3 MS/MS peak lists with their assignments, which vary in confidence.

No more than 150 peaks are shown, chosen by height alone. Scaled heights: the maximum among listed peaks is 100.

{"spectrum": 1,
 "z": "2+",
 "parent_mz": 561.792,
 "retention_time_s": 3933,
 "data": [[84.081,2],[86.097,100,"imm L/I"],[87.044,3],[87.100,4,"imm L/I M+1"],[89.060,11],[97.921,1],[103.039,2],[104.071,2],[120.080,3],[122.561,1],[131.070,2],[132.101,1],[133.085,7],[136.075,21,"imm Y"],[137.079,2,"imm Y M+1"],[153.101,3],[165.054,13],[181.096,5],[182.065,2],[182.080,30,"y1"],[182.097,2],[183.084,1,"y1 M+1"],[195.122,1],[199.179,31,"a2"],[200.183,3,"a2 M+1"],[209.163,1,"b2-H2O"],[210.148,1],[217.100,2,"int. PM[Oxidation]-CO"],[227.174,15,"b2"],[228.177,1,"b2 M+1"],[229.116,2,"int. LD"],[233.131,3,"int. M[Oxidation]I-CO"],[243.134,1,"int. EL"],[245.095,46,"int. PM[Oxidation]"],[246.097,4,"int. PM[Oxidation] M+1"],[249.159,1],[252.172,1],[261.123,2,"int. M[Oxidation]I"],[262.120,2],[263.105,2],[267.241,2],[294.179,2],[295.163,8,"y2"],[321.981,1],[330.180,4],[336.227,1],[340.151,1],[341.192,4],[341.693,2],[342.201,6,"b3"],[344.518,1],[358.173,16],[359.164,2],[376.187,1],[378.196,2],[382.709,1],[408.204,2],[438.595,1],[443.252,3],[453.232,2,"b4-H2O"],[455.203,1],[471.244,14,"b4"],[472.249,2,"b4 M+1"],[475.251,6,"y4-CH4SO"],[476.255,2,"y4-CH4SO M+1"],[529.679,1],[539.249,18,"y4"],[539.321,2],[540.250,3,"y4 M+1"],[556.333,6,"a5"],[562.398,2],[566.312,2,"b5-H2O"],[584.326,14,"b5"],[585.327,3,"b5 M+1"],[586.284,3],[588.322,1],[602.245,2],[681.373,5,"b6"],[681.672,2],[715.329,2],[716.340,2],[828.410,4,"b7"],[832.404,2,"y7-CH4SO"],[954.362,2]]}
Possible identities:
1. LLDELPM[Oxidation]IY - 99%
Modifications: oxidation on M7 | Measured neutral mass: 1121.569 Da

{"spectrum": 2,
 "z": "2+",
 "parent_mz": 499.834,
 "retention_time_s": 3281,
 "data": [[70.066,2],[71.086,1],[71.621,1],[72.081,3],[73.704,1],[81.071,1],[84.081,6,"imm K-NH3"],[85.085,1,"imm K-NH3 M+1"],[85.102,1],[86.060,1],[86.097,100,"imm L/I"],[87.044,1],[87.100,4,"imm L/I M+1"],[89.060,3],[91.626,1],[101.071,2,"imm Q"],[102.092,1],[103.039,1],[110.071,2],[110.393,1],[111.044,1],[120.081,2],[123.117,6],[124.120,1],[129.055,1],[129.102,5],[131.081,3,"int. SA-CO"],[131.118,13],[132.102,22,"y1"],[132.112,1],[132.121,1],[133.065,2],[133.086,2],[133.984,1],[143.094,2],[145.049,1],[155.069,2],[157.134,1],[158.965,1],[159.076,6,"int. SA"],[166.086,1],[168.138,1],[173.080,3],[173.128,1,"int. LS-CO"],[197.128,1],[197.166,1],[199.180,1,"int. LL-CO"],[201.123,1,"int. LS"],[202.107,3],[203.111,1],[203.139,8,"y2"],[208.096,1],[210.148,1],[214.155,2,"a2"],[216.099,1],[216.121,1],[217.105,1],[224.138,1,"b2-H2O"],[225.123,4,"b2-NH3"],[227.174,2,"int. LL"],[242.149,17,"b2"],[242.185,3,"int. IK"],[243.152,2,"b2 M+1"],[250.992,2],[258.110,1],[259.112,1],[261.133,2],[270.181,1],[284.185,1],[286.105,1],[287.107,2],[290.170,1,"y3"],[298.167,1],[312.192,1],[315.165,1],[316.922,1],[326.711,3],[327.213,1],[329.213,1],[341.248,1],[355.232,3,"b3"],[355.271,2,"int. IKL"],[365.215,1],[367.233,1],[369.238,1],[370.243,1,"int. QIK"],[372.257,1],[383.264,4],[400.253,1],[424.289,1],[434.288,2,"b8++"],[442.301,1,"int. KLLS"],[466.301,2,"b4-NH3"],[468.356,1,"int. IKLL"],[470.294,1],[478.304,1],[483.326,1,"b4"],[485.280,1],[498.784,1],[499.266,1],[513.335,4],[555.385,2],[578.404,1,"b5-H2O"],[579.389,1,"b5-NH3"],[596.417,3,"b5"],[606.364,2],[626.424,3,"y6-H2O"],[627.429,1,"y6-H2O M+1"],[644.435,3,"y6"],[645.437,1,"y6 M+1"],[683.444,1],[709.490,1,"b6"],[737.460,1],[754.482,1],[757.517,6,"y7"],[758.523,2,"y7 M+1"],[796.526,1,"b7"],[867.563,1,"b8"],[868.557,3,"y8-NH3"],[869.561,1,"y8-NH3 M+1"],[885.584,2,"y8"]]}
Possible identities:
1. IQIKLLSAL - 99%
Modifications: none | Measured neutral mass: 997.653 Da

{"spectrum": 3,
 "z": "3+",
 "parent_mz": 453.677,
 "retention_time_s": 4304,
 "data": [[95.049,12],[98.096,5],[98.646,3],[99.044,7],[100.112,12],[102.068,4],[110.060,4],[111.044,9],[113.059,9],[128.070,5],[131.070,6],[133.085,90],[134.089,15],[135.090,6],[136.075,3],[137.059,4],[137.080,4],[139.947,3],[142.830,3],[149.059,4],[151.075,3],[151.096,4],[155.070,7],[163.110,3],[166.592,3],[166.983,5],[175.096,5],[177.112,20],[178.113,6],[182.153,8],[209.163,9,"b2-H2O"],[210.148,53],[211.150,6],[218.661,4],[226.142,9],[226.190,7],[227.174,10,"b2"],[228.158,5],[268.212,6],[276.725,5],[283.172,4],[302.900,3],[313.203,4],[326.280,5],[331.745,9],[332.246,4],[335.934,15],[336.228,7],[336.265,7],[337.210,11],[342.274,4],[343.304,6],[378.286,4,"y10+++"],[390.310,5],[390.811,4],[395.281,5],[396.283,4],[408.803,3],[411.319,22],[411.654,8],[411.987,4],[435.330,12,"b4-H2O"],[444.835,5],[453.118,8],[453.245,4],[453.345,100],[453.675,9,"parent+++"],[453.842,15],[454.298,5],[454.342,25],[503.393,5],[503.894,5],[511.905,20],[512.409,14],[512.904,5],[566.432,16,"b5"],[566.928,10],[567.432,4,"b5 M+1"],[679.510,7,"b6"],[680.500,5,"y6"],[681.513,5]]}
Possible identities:
1. LLLLLLLLLLLP-[Amidated] - 75%
Measured neutral mass: 1358.009 Da

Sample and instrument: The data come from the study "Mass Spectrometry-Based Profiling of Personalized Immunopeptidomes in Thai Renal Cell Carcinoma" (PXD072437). The sample derives from Homo sapiens. Sample preparation did not include digestion with a protease. Spectra were acquired on Q Exactive HF.